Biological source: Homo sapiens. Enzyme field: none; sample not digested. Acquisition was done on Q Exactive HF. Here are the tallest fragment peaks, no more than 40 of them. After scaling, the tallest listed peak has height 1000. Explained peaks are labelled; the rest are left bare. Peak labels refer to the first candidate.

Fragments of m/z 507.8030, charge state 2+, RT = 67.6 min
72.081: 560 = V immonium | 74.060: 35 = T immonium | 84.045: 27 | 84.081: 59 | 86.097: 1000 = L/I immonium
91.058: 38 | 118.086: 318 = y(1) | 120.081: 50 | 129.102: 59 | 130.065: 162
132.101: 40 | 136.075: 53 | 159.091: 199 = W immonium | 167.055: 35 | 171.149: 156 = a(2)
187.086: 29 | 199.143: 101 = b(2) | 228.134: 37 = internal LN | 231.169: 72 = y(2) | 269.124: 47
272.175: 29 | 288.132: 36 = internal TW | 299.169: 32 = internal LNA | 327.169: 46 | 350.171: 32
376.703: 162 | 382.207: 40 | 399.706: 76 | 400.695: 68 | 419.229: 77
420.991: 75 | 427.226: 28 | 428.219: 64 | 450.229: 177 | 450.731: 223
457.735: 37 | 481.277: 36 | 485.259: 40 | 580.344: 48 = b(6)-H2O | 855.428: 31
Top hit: VVLNATWLV (90%)
Molecular formula: C49H79N11O12
Calculated monoisotopic mass: 1013.5910 Da
Error: +0.5 ppm
Cleavages seen: 3 of 8
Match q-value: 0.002
Protein: Stearoyl-CoA desaturase (SCD, O00767)
Position in protein: 256-264
Species: Homo sapiens
Neutral mass: 1013.591 Da